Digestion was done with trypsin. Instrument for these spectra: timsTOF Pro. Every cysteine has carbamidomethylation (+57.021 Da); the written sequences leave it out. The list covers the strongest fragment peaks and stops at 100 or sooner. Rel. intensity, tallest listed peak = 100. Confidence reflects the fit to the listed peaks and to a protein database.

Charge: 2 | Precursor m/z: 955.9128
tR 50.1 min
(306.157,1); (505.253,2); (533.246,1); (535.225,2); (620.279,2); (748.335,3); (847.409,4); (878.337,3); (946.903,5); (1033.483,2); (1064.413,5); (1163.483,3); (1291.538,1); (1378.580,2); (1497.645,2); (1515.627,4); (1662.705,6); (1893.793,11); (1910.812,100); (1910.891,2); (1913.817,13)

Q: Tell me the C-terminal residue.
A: Residue: arginine (R).

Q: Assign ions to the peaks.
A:
* 306.157 = y2
* 535.225 = y4
* 878.337 = y7
* 1064.413 = y8
* 1163.483 = y9
* 1291.538 = y10
* 1378.580 = y11
* 1515.627 = y12
* 1662.705 = y13
* 533.246 = b4
* 620.279 = b5
* 748.335 = b6
* 847.409 = b7
* 1033.483 = b8
* 505.253 = a4
* 946.903 = precursor-H2O^2
* 1910.812 = precursor

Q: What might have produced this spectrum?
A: FTFHSQVWNNDNDMR
Reliability: secure
Alternatives: none

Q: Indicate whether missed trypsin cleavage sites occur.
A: Zero missed sites.

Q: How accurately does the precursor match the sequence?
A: Taking 955.9156 as the calculated m/z, the error equals -2.9 ppm.